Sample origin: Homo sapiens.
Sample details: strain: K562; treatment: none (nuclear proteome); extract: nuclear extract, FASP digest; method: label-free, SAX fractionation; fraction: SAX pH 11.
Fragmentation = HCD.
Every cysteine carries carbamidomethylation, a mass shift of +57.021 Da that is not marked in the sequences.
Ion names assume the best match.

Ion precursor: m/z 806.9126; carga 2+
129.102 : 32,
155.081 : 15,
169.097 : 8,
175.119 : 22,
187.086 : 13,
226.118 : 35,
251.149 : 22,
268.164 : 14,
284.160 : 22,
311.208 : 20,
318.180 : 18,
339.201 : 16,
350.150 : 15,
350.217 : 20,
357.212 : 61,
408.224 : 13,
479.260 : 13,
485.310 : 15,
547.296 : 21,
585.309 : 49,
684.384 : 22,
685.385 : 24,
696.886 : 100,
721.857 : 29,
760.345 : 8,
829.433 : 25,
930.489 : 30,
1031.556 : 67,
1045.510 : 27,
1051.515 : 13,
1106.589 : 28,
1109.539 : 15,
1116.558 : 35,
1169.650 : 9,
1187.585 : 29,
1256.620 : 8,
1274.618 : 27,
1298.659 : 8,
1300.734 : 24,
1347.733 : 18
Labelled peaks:
357.21  y_4
485.31  y_5
685.39  y_7
829.43  y_9
930.49  y_10
1045.51  y_11
1116.56  y_12
1187.59  y_13
1274.62  y_14
721.86  y_16²⁺
268.16  b_3
339.20  b_4
408.22  b_5-H2O
479.26  b_6-H2O
311.21  a_4
226.12  GPA internal
Best match: LGPASAADTGSEAKPGAL (firm, 99%)
Theoretical neutral mass: 1611.8104 Da
Precursor mass error: +0.1 ppm
Organism: Homo sapiens
Neutral mass: 1611.811 Da
Order not fixed by the main ion series: L1-G2, G10-S11, E12-A13, P15-L18